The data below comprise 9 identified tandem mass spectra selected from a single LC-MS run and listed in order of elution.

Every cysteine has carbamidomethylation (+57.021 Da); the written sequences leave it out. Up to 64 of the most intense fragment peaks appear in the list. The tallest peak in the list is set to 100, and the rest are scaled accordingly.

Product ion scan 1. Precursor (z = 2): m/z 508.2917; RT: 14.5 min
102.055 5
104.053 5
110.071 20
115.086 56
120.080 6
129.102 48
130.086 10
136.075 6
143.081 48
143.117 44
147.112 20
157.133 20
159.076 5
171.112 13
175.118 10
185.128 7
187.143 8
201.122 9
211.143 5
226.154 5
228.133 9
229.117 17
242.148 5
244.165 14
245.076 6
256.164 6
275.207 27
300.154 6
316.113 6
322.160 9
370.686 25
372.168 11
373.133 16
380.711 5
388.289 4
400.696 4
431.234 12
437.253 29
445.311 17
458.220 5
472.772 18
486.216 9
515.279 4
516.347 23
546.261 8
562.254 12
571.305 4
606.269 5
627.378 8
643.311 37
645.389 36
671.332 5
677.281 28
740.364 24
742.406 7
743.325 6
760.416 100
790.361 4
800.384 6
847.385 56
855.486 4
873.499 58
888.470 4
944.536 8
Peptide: AALDEAGIKK
Posterior probability: 0.99
Ion assignments: 760.416 -> y7 | 873.499 -> y8 | 115.086 -> a2 | 143.081 -> b2 | 129.102 -> y1-H2O | 143.117 -> internal GI-CO | 645.389 -> y6 | 437.253 -> y8^2+ | 275.207 -> y2 | 516.347 -> y5 | 157.133 -> internal AL-CO | 147.112 -> y1 | 472.772 -> y9^2+ | 229.117 -> internal LD | 445.311 -> y4 | 373.133 -> internal DEAG | 171.112 -> internal GI | 130.086 -> y1-NH3 | 201.122 -> internal LD-CO | 944.536 -> y9 | 627.378 -> y6-H2O | 185.128 -> internal AL | 742.406 -> y7-H2O | 245.076 -> internal DE | 256.164 -> b3 | 316.113 -> internal DEA | 300.154 -> internal ALD | 380.711 -> y7^2+ | 102.055 -> immonium E | 242.148 -> internal AGI | 855.486 -> y8-H2O | 388.289 -> y3

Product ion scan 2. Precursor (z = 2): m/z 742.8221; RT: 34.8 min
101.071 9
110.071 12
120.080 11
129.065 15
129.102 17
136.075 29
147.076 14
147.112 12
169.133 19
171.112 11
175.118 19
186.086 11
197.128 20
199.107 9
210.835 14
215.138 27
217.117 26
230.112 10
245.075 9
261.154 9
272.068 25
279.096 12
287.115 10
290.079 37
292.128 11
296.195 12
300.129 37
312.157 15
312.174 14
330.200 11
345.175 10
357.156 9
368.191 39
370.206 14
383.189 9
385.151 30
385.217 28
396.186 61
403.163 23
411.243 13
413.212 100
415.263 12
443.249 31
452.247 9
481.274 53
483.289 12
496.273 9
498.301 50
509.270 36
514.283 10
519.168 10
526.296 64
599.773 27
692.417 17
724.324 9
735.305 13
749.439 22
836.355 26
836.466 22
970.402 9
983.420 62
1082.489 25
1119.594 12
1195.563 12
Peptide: ECLVFTCDQANK
Posterior probability: 0.90
Ion assignments: 983.420 -> y8 | 290.079 -> b2 | 385.151 -> b3-H2O | 836.355 -> y7 | 272.068 -> b2-H2O | 1082.489 -> y9 | 403.163 -> b3 | 129.102 -> y1-H2O | 735.305 -> y6 | 1195.563 -> y10 | 147.112 -> y1 | 120.080 -> immonium F | 101.071 -> immonium Q | 261.154 -> y2

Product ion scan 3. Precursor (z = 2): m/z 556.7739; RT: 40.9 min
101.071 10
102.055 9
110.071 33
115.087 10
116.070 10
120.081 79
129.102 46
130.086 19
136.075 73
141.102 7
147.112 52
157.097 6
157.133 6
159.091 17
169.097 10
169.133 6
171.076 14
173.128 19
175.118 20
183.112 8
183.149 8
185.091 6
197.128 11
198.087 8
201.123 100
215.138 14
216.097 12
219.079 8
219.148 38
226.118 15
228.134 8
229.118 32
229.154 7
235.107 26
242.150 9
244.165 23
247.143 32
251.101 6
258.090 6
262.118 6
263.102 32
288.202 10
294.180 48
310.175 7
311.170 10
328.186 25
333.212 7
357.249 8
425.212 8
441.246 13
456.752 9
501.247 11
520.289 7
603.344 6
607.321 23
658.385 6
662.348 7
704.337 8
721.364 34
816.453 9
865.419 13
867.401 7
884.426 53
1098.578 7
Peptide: DIYNSTLMR
Posterior probability: 0.99
Ion assignments: 201.123 -> a2 | 136.075 -> immonium Y | 884.426 -> y7 | 721.364 -> y6 | 229.118 -> b2 | 607.321 -> y5 | 175.118 -> y1 | 704.337 -> y6-NH3 | 520.289 -> y4 | 867.401 -> y7-NH3

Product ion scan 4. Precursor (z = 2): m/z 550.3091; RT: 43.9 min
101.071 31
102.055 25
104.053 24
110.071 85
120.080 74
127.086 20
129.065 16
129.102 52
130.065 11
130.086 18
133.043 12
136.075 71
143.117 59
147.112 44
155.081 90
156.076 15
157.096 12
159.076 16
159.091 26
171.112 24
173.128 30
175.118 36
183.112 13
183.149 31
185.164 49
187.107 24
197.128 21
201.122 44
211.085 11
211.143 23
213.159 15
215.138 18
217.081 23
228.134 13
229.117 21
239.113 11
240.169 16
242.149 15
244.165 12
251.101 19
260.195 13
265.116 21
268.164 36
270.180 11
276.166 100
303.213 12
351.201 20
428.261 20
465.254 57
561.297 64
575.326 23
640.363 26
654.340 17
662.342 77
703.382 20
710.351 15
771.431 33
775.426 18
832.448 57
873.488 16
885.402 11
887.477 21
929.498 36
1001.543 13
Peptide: GIPGITGIDTR
Posterior probability: 0.99
Ion assignments: 276.166 -> y2 | 662.342 -> y6 | 561.297 -> y5 | 143.117 -> a2 | 832.448 -> y8 | 465.254 -> y9^2+ | 175.118 -> y1 | 929.498 -> y9 | 268.164 -> b3 | 171.112 -> b2 | 775.426 -> y7 | 240.169 -> a3

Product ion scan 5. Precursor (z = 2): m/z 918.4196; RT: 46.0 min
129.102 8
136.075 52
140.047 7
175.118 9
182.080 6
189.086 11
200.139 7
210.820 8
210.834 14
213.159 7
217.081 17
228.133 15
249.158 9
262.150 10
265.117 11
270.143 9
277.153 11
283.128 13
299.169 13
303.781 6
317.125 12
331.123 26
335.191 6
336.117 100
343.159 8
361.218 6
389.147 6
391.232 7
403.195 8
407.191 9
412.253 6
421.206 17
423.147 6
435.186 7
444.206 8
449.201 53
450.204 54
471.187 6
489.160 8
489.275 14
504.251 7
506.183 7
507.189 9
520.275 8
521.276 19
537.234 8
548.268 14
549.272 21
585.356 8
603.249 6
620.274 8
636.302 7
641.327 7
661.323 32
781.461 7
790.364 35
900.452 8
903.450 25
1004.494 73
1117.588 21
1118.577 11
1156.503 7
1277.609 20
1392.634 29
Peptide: SENLDCITLEGDQVSR
Posterior probability: 0.99
Ion assignments: 1004.494 -> y9 | 790.364 -> y7 | 661.323 -> y6 | 1392.634 -> y12 | 331.123 -> b3 | 903.450 -> y8 | 1117.588 -> y10 | 1277.609 -> y11 | 217.081 -> b2 | 489.275 -> y4 | 189.086 -> a2 | 262.150 -> y2 | 175.118 -> y1 | 343.159 -> internal NLD | 444.206 -> b4 | 389.147 -> internal LDC | 361.218 -> y3

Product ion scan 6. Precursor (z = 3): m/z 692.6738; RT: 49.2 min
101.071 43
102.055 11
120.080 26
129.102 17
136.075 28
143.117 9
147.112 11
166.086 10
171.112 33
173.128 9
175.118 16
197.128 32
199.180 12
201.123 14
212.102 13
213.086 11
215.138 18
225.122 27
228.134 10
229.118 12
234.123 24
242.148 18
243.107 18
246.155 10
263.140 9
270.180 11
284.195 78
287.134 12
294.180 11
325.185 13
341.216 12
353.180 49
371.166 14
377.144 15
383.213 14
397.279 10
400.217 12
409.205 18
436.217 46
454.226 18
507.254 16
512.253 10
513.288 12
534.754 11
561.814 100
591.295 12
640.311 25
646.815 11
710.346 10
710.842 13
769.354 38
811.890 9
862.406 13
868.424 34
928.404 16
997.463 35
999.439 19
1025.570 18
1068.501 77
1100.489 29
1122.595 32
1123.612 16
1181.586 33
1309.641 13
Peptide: [Gln->pyro-Glu]-QLQTANQQLAEVEQEHAR
Posterior probability: 0.99
Ion assignments: 1068.501 -> y9 | 353.180 -> b3 | 436.217 -> b4-H2O | 101.071 -> immonium Q | 769.354 -> y6 | 997.463 -> y8 | 868.424 -> y7 | 1181.586 -> y10 | 197.128 -> a2 | 225.122 -> b2 | 640.311 -> y5 | 242.148 -> internal LQ | 454.226 -> b4 | 243.107 -> internal NQ | 175.118 -> y1 | 507.254 -> b5-H2O | 371.166 -> internal NQQ | 201.123 -> internal EV-CO | 383.213 -> y3 | 710.842 -> y12-NH3^2+ | 1309.641 -> y11 | 325.185 -> a3 | 287.134 -> internal TAN | 229.118 -> internal EV | 591.295 -> y10^2+ | 102.055 -> immonium E | 646.815 -> y11-NH3^2+ | 534.754 -> y9^2+ | 246.155 -> y2 | 710.346 -> y12-H2O^2+ | 512.253 -> y4 | 811.890 -> y14^2+

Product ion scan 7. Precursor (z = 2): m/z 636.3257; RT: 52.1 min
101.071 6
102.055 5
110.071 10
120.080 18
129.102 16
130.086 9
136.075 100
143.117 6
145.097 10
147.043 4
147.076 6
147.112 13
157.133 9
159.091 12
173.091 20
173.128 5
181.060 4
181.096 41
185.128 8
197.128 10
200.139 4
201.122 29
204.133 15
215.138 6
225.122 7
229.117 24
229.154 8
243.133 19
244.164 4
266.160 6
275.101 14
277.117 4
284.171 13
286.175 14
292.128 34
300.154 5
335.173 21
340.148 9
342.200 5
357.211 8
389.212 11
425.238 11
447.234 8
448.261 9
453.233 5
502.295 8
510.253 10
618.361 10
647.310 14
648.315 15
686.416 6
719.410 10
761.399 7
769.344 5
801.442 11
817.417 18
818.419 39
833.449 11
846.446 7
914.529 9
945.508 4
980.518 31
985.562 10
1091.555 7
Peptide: YQFNTGLIMGK
Posterior probability: 0.99
Ion assignments: 136.075 -> immonium Y | 292.128 -> b2 | 980.518 -> y9 | 335.173 -> y3 | 120.080 -> immonium F | 129.102 -> y1-H2O | 204.133 -> y2 | 275.101 -> b2-NH3 | 147.112 -> y1 | 833.449 -> y8 | 719.410 -> y7 | 618.361 -> y6 | 448.261 -> y4 | 130.086 -> y1-NH3 | 1091.555 -> y10-NH3 | 101.071 -> immonium Q
Probable co-eluting peptide: TAIAIDAIINQK [z=2] - 173.091 -> b2 | 286.175 -> b3 | 357.211 -> b4 | 389.212 -> y3 | 502.295 -> y4 | 686.416 -> y6 | 801.442 -> y7 | 914.529 -> y8 | 985.562 -> y9

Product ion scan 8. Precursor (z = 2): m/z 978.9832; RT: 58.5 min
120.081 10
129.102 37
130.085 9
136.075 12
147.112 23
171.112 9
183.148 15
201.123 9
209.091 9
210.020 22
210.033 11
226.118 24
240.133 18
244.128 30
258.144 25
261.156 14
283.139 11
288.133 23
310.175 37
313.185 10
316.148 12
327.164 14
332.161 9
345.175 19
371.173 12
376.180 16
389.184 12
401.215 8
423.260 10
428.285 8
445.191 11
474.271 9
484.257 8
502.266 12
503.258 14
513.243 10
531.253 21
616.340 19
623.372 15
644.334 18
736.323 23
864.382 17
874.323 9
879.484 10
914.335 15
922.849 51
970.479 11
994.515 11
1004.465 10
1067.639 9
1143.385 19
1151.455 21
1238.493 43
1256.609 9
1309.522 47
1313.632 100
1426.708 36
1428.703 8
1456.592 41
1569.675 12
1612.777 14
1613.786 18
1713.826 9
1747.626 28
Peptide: DKTWIGFDDQQSLIYK
Posterior probability: 0.99
Ion assignments: 1313.632 -> y11 | 310.175 -> y2 | 129.102 -> y1-H2O | 1426.708 -> y12 | 244.128 -> b2 | 226.118 -> b2-H2O | 147.112 -> y1 | 531.253 -> b4 | 345.175 -> b3 | 616.340 -> a5 | 1613.786 -> y13 isotope | 644.334 -> b5 | 623.372 -> y5 | 1612.777 -> y13 | 503.258 -> a4 | 327.164 -> b3-H2O | 136.075 -> immonium Y | 970.479 -> p-NH3^2+ | 994.515 -> y8 | 423.260 -> y3 | 513.243 -> b4-H2O | 120.081 -> immonium F | 879.484 -> y7 | 1713.826 -> y14 | 1256.609 -> y10 | 130.085 -> y1-NH3 | 401.215 -> internal TWI

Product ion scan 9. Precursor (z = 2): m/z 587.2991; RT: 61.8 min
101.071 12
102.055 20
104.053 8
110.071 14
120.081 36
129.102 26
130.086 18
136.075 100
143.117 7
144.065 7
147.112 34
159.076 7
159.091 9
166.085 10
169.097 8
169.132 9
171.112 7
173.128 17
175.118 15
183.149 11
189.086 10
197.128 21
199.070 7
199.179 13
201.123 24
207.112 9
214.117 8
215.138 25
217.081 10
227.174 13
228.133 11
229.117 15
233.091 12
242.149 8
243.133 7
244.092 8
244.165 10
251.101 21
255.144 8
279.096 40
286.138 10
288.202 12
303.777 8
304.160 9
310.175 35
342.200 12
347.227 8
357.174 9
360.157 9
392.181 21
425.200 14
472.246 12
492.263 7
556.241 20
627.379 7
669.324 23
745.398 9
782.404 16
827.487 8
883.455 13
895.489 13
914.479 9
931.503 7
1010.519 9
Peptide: YDLLIMDYK
Posterior probability: 0.90
Ion assignments: 136.075 -> immonium Y | 279.096 -> b2 | 310.175 -> y2 | 147.112 -> y1 | 129.102 -> y1-H2O | 669.324 -> y5 | 392.181 -> b3 | 251.101 -> a2 | 556.241 -> y4 | 130.086 -> y1-NH3 | 782.404 -> y6 | 425.200 -> y3 | 895.489 -> y7 | 342.200 -> internal DLL | 360.157 -> internal IMD | 1010.519 -> y8 | 104.053 -> immonium M

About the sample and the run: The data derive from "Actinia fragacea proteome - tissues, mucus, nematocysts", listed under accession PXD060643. Species sampled: Actinia fragacea. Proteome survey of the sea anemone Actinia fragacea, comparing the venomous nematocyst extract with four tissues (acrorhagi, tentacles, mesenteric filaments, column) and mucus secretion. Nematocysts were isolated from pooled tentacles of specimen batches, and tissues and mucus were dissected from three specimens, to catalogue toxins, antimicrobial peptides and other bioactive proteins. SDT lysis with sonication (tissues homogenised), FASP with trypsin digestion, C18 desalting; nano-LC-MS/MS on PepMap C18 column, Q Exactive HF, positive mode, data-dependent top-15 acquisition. Recorded for this sample: extract: SDT buffer protein extract, trypsin digest. Peptides were produced with trypsin as the protease. MS instrument: Q Exactive HF | fragmentation: HCD.